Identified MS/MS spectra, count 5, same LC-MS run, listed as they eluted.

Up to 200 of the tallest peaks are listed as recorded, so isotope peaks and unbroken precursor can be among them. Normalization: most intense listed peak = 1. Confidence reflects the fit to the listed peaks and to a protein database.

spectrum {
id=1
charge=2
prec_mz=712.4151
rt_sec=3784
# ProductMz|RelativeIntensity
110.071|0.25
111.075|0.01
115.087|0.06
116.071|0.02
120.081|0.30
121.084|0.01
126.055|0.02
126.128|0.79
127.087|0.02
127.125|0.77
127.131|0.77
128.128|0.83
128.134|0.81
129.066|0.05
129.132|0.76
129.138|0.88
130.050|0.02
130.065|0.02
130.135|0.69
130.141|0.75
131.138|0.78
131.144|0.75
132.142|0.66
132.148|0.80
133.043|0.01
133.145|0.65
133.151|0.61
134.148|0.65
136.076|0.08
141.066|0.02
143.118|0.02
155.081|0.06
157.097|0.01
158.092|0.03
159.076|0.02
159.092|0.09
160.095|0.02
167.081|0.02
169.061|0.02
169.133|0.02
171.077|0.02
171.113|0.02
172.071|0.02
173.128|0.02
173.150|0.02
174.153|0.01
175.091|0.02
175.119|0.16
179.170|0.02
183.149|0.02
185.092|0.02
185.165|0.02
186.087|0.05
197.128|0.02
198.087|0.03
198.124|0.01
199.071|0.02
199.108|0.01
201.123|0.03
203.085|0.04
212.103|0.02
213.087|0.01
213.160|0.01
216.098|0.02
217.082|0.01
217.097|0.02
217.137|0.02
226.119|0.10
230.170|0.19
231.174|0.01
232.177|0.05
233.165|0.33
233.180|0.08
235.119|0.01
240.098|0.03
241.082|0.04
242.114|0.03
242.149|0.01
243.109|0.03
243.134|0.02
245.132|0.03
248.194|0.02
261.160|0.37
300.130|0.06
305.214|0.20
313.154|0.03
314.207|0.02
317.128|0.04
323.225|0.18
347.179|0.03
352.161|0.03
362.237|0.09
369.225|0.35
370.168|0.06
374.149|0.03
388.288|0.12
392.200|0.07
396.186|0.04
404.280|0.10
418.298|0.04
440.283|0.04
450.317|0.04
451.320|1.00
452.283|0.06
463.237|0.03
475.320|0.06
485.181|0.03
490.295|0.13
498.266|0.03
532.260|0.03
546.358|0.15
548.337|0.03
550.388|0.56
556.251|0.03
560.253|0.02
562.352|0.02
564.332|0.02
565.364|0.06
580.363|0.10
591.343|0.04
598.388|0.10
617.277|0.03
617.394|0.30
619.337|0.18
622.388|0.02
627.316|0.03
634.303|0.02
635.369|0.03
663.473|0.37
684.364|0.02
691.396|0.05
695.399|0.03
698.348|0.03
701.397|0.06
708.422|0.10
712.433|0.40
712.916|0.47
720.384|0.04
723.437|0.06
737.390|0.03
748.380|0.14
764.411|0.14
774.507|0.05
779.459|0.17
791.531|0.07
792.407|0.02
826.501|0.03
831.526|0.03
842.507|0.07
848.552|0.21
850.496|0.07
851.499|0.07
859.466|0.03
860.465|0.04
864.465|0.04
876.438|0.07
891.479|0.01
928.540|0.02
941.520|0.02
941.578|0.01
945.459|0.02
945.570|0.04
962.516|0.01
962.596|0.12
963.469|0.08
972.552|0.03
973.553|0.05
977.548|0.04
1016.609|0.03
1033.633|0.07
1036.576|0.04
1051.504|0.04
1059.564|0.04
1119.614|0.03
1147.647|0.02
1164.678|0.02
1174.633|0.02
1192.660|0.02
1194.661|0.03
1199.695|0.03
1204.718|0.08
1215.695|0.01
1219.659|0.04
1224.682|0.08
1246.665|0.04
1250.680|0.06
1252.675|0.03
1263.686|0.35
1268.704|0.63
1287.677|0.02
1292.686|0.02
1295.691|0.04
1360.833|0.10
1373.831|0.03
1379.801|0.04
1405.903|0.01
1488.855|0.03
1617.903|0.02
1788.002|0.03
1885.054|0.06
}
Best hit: (+304.21)-FLGTPTTNLR 0.90
PTMs: a TMTpro tag on the N-terminus | Calculated monoisotopic mass: 1422.8156 Da | Precursor error: +0.1 ppm | Explained intensity: 51%
Peak identities: reporter ion (129.138), reporter ion (128.128), reporter ion (128.134), reporter ion (132.148), reporter ion (126.128), reporter ion (131.138), reporter ion (127.131), reporter ion (127.125), reporter ion (129.132), reporter ion (130.141), reporter ion (131.144), reporter ion (130.135), reporter ion (132.142), reporter ion (133.145), reporter ion (134.148), reporter ion (133.151), Imm-F (120.081), cleaved tag (305.214), y1+ (175.119), b2+ (565.364), b4+ (723.437), b1+ (452.283), y6+ (701.397), y1-NH3+ (158.092), y9+ (972.552), y8+ (859.466), b3+ (622.388), y6-NH3+ (684.364), Imm-F 13C (121.084)

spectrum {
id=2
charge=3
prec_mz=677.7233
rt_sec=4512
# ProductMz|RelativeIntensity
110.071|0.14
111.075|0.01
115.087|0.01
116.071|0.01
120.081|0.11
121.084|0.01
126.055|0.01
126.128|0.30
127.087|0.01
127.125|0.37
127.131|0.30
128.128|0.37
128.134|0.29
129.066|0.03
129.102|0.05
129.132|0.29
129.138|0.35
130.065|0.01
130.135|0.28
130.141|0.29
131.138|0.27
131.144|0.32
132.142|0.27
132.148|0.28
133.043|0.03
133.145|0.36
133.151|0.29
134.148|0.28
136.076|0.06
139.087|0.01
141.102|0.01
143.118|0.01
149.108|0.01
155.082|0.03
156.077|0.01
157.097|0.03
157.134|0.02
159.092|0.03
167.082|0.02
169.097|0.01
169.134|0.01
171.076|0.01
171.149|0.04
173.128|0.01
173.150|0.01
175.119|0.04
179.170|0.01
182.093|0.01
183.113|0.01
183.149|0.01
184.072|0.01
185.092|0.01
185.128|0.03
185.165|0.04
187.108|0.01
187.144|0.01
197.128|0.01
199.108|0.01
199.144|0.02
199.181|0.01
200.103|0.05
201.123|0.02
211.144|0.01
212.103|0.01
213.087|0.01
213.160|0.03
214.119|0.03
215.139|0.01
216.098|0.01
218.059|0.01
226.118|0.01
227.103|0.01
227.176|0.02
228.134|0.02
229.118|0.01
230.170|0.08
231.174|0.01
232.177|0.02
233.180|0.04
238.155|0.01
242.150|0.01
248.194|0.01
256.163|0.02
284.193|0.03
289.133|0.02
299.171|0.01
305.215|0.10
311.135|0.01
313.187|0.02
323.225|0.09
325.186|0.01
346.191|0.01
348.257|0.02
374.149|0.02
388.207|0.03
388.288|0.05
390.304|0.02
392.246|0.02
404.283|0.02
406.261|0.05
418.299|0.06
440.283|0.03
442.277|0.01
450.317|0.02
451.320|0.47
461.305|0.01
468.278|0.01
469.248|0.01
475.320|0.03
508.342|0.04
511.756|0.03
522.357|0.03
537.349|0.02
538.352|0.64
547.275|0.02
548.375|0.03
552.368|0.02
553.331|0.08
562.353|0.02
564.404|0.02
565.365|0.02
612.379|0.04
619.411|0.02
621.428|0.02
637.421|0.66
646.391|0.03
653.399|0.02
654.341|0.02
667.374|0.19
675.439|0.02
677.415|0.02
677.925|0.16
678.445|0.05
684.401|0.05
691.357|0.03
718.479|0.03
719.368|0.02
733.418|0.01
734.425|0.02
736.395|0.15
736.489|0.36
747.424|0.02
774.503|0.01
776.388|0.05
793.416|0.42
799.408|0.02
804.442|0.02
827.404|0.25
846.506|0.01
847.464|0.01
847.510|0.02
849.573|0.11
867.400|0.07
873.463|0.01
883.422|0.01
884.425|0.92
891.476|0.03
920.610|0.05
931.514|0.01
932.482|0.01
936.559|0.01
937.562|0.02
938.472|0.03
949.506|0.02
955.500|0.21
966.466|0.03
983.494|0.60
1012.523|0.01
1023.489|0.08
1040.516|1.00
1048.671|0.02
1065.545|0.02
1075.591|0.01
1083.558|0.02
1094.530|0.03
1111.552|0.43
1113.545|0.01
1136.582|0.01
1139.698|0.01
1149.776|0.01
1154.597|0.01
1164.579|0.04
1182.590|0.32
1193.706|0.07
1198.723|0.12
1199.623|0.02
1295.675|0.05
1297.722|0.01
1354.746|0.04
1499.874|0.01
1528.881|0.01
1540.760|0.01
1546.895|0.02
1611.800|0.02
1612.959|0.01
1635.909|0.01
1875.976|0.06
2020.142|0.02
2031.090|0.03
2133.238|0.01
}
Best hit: (+304.21)-TFNC(+57.02)GVGAALVVSK(+304.21) 0.99
PTMs: a TMTpro tag on the N-terminus, carbamidomethylation on C4 and a TMTpro tag on K14 | Calculated monoisotopic mass: 2030.1480 Da | Precursor error: +0.0 ppm | Explained intensity: 78%
Peak identities: b7+ (1040.516), b5+ (884.425), y3+ (637.421), y2+ (538.352), b6+ (983.494), y1+ (451.320), b8+ (1111.552), reporter ion (128.128), reporter ion (127.125), y4+ (736.489), reporter ion (133.145), reporter ion (129.138), b9+ (1182.590), reporter ion (131.144), reporter ion (126.128), reporter ion (127.131), reporter ion (133.151), reporter ion (130.141), reporter ion (129.132), reporter ion (128.134), reporter ion (132.148), reporter ion (130.135), reporter ion (134.148), reporter ion (131.138), reporter ion (132.142), b4+ (827.404), a6+ (955.500), b3+ (667.374), y5+ (849.573), Imm-F (120.081), cleaved tag (305.215), b7-NH3+ (1023.489), b2+ (553.331), b5-NH3+ (867.400), b1+ (406.261), b10+ (1295.675), int GV-CO (129.102), int GAA (200.103), y6+ (920.610), int LV-CO (185.165), b9-H2O+ (1164.579), int VV-CO (171.149), int GVG (214.119), b6-NH3+ (966.466), b8-NH3+ (1094.530), Imm-C(cam) (133.043), int LV (213.160), y4-H2O+ (718.479), int GV (157.097), int GA (129.066), int AL (185.128), a8+ (1083.558), y8+ (1048.671), int AL-CO (157.134), a4+ (799.408), y9-H2O++ (565.365), y3-H2O+ (619.411), int GAAL (313.187), y13-H2O++ (804.442), int C(+57.02)GVG (374.149), int AAL (256.163), int VGA (228.134), int VV (199.144), int VS (187.108), a7+ (1012.523), a9+ (1154.597), int VS-H2O (169.097), int VGAA (299.171), int C(+57.02)G (218.059), Imm-F 13C (121.084)

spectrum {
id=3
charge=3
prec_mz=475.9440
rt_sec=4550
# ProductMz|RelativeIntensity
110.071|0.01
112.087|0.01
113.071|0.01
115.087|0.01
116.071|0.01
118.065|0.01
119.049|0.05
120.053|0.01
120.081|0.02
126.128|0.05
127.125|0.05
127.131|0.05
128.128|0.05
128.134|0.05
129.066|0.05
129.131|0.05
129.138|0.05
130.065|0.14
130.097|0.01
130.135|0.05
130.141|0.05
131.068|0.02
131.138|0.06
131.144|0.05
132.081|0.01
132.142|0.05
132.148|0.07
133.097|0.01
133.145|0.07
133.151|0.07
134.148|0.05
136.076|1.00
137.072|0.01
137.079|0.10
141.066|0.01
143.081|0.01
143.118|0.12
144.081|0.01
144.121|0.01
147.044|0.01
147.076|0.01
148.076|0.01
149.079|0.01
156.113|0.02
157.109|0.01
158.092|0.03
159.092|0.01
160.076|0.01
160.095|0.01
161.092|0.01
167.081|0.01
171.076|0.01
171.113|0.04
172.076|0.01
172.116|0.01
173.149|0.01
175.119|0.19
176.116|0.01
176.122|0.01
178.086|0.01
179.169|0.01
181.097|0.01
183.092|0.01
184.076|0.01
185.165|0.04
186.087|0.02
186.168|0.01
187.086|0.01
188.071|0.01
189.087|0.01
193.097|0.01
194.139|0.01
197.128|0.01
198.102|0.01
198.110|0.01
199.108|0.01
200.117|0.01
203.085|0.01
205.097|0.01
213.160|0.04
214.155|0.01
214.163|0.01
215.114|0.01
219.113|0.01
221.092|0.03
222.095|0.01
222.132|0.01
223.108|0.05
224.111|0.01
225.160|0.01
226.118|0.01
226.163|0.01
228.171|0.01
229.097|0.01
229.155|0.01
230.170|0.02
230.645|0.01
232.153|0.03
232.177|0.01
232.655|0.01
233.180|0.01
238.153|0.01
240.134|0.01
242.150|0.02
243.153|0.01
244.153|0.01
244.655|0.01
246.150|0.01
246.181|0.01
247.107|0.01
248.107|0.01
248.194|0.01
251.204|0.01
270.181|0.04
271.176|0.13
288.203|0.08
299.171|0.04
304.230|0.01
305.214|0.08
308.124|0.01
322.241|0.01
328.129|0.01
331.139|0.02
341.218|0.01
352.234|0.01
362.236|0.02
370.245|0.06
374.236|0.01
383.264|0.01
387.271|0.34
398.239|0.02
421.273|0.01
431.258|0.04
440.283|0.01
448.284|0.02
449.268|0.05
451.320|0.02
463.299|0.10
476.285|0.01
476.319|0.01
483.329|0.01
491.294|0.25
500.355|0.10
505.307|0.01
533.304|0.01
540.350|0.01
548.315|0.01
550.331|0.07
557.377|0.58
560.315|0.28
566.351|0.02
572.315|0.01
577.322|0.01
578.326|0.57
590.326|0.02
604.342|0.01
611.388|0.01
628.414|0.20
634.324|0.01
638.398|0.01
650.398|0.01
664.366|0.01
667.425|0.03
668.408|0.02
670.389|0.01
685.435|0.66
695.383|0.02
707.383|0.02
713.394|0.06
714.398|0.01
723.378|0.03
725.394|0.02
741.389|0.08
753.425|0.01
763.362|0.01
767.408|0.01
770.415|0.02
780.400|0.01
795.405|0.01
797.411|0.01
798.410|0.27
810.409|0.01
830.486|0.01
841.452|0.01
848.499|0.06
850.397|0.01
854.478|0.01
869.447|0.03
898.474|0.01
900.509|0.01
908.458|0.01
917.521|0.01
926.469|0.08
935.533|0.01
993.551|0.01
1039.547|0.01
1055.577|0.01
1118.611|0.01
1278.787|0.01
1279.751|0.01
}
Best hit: (+304.21)-WSYGAGIVLR 0.99
PTMs: a TMTpro tag on the N-terminus | Calculated monoisotopic mass: 1424.8101 Da | Precursor error: +0.1 ppm | Explained intensity: 86%
Peak identities: Imm-Y (136.076), y7+ (685.435), y5+ (557.377), b2+ (578.326), y3+ (387.271), b2-H2O+ (560.315), b4+ (798.410), b1+ (491.294), y6+ (628.414), y1+ (175.119), y2-NH3+ (271.176), int GI-CO (143.118), y4+ (500.355), a1+ (463.299), Imm-Y 13C (137.079), y2+ (288.203), cleaved tag (305.214), b3+ (741.389), b6+ (926.469), reporter ion (133.151), a2+ (550.331), reporter ion (133.145), reporter ion (132.148), y3-NH3+ (370.245), y8+ (848.499), reporter ion (131.138), a3+ (713.394), reporter ion (134.148), reporter ion (130.135), reporter ion (129.138), reporter ion (127.131), reporter ion (128.128), reporter ion (130.141), reporter ion (127.125), reporter ion (131.144), reporter ion (129.131), int GA (129.066), reporter ion (126.128), reporter ion (128.134), reporter ion (132.142), int GI (171.113), int IV-CO (185.165), int GAGI (299.171), int GIV (270.181), int IV (213.160), y1-NH3+ (158.092), b5+ (869.447), b3-H2O+ (723.378), int YG (221.092), a4+ (770.415), int GAG (186.087), int AGI (242.150), y7-NH3+ (668.408), Imm-W (159.092), a5+ (841.452), y4-NH3+ (483.329), y5-NH3+ (540.350), y1+ 13C (176.122), int YG-CO (193.097), Imm-R-NH3 (112.087), b4-H2O+ (780.400), int AGIV (341.218), int GI-CO 13C (144.121), y9+ (935.533), int SYG (308.124), y9-H2O+ (917.521), int GIVL (383.264), y1-H2O+ (157.109), a6+ (898.474), int IV-CO 13C (186.168), int GI 13C (172.116), int IV 13C (214.163), a3+ 13C (714.398), int YG 13C (222.095), y6-NH3+ (611.388), y3++ (194.139), Imm-W 13C (160.095), int AGI 13C (243.153), b7+ (1039.547), b6-H2O+ (908.458)

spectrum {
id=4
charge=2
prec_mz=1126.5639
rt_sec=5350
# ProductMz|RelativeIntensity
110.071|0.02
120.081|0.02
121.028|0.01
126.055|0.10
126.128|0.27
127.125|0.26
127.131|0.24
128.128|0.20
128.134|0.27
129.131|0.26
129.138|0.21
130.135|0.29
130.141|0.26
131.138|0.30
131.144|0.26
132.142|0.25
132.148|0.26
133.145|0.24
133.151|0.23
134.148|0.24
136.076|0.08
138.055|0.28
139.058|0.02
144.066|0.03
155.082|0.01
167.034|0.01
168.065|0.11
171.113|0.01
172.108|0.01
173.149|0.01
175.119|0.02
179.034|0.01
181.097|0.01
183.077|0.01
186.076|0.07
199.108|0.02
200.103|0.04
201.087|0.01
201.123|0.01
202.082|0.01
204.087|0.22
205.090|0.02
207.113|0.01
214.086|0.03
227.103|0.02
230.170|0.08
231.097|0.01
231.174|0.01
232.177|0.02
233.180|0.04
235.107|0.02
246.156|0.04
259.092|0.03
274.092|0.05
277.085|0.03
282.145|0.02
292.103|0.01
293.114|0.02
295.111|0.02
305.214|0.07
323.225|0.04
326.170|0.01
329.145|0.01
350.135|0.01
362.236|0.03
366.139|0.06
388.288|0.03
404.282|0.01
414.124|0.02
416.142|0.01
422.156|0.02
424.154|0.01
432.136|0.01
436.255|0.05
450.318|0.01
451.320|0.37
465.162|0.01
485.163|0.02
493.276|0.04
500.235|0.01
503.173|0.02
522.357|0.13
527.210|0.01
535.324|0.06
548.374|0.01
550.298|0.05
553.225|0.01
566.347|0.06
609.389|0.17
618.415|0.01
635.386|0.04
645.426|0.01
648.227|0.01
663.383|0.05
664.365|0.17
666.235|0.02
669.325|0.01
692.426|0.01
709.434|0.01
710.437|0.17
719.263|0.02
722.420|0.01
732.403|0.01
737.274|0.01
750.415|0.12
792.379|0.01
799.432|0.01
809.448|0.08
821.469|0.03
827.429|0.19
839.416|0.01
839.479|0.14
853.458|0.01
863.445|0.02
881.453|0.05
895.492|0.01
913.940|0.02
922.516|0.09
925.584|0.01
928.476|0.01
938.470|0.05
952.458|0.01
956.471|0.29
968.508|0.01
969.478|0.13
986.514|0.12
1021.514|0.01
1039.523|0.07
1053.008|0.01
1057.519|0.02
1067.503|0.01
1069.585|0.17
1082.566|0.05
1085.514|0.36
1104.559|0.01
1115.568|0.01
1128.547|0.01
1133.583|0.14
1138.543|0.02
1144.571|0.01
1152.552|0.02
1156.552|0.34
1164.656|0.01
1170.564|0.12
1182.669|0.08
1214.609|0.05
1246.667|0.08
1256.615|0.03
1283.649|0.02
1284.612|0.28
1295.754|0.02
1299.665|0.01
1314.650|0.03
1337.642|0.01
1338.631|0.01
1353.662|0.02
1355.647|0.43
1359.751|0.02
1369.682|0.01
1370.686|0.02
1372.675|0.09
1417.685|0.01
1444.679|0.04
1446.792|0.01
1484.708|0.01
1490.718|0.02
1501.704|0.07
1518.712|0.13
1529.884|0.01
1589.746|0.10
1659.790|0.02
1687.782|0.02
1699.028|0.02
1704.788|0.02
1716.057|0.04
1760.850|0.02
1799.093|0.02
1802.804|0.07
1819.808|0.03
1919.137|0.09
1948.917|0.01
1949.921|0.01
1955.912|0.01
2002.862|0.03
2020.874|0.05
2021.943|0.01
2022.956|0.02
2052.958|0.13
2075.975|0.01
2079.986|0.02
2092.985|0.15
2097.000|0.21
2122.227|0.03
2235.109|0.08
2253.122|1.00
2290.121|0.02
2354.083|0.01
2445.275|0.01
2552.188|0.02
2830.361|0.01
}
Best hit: (+304.21)-GMGLSMGTMIC(+57.02)GWDK(+304.21) 0.99
PTMs: a TMTpro tag on the N-terminus, carbamidomethylation on C11 and a TMTpro tag on K15 | Calculated monoisotopic mass: 2251.1119 Da | Precursor error: +0.6 ppm | Explained intensity: 40%
Peak identities: y1+ (451.320), reporter ion (131.138), reporter ion (130.135), reporter ion (126.128), reporter ion (128.134), reporter ion (127.125), reporter ion (129.131), reporter ion (132.148), reporter ion (130.141), reporter ion (131.144), reporter ion (132.142), reporter ion (127.131), reporter ion (134.148), reporter ion (133.145), reporter ion (133.151), reporter ion (129.138), reporter ion (128.128), y5+ (969.478), b9+ (1170.564), b5+ (750.415), y11+ (1589.746), y4+ (809.448), cleaved tag (305.214), b8+ (1039.523), y2+ (566.347), y6+ (1082.566), b4+ (663.383), b6+ (881.453), b3+ (550.298), b7+ (938.470), b2+ (493.276), a4+ (635.386), y8+ (1314.650), b1+ (362.236), b10+ (1283.649), b6-H2O+ (863.445), y9-H2O+ (1353.662), b9-H2O+ (1152.552), a6+ (853.458), b5-H2O+ (732.403), y10-H2O+ (1484.708), b8-H2O+ (1021.514), y5-NH3+ (952.458), a5+ (722.420)

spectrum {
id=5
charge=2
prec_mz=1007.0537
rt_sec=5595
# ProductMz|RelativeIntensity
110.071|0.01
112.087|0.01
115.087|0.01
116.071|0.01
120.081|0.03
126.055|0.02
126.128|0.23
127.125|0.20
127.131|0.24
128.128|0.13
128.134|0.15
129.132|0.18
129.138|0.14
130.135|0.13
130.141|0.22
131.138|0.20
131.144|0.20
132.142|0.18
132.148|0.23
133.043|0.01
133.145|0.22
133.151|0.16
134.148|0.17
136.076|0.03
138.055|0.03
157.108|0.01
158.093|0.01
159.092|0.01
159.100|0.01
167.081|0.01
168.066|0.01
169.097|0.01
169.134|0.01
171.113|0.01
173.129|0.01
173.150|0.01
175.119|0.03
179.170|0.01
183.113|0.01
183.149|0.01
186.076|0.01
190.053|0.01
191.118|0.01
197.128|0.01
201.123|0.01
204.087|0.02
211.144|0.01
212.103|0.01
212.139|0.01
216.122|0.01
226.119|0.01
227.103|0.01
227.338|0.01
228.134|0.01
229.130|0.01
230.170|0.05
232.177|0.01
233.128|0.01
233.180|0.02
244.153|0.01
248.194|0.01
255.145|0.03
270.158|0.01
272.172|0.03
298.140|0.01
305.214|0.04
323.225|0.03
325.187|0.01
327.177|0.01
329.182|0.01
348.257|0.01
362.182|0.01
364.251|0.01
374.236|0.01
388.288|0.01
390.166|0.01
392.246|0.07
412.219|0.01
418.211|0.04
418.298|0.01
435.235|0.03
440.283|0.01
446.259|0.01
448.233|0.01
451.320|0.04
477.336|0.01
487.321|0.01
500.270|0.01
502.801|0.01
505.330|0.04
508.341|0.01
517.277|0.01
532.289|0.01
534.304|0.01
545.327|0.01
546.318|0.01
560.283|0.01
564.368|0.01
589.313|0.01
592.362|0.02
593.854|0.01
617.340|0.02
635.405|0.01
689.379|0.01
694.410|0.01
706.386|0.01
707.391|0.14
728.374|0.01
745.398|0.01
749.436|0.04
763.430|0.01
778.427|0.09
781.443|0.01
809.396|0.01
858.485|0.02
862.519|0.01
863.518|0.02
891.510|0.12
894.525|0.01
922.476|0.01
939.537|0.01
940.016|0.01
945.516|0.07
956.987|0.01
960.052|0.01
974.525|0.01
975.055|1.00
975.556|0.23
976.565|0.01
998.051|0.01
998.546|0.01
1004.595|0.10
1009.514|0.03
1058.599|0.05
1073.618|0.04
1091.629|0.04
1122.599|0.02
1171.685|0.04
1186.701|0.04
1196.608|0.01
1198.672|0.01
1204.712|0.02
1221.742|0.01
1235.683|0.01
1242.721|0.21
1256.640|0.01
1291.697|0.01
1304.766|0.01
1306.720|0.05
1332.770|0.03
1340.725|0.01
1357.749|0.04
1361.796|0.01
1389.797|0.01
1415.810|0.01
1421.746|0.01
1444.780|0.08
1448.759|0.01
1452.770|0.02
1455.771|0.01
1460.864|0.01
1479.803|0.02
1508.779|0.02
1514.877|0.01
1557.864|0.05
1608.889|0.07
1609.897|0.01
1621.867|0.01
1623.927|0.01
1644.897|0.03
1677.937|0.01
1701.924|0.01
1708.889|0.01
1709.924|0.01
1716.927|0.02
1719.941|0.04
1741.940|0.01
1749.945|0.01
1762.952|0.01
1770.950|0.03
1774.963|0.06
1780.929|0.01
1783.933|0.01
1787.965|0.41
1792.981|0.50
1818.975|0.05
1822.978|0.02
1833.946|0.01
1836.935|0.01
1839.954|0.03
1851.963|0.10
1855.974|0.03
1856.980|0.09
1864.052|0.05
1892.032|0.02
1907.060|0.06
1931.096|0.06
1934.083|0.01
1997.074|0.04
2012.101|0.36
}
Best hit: (+304.21)-SLSDALISLQM(+15.99)VYPR 0.99
PTMs: a TMTpro tag on the N-terminus and oxidation on M11 | Calculated monoisotopic mass: 2012.0937 Da | Precursor error: -0.4 ppm | Explained intensity: 67%
Peak identities: precursor-CH4SO++ (975.055), reporter ion (127.131), reporter ion (132.148), reporter ion (126.128), precursor-CH4SO++ 13C (975.556), reporter ion (133.145), reporter ion (130.141), y11-CH4SO+ (1242.721), reporter ion (131.144), reporter ion (131.138), reporter ion (127.125), reporter ion (129.132), reporter ion (132.142), reporter ion (134.148), reporter ion (133.151), reporter ion (128.134), b4+ (707.391), reporter ion (129.138), reporter ion (128.128), reporter ion (130.135), b6+ (891.510), b7+ (1004.595), b5+ (778.427), y13-CH4SO+ (1444.780), b1+ (392.246), y8-CH4SO+ (945.516), y14-CH4SO+ (1557.864), y9-CH4SO+ (1058.599), y11+ (1306.720), b8-H2O+ (1073.618), y12-CH4SO+ (1357.749), b2+ (505.330), cleaved tag (305.214), y3-NH3+ (418.211), y10-CH4SO+ (1171.685), b8+ (1091.629), b9-H2O+ (1186.701), y2+ (272.172), y2-NH3+ (255.145), Imm-Y (136.076), b10+ (1332.770), y8+ (1009.514), y3+ (435.235), y1+ (175.119), b11+ (1479.803), a6+ (863.518), y9+ (1122.599), y13+ (1508.779), b3+ (592.362), y5-CH4SO+ (617.340), b9+ (1204.712), y7-CH4SO+ (858.485), y4+ (534.304), precursor-H2O++ (998.051), a1+ (364.251), y14+ (1621.867), a2+ (477.336), y6-CH4SO+ (745.398), y10+ (1235.683), b11-CH4SO+ (1415.810), b2-H2O+ (487.321), y7+ (922.476), y6+ (809.396), y12+ (1421.746), a10+ (1304.766), b12-CH4SO+ (1514.877), Imm-R-NH3 (112.087), int SLQ (329.182), y1-H2O+ (157.108), y1-NH3+ (158.093), b4-H2O+ (689.379), b13+ (1741.940), y4-NH3+ (517.277), a3+ (564.368), b13-CH4SO+ (1677.937), precursor-H2O++ 13C (998.546)

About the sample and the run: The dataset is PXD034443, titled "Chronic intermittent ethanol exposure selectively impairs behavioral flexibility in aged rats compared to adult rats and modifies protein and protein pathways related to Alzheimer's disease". Species sampled: Rattus norvegicus. Young adult (8 weeks) and aged (70 weeks) rats received ethanol or water by gavage every other day ten times, then were tested for spatial memory and behavioral flexibility. Hippocampal proteomes and phosphoproteomes were compared between ethanol- and water-treated rats within each age group using TMTpro multiplexing, with one plex per age group fractionated into many runs. Sample conditions: material: hippocampus; time: young adult (8 weeks old at start); tmt mix: ethanol gavage and water gavage rats; fraction: 16. Protein digestion was performed with trypsin. MS/MS acquired on Q Exactive HF.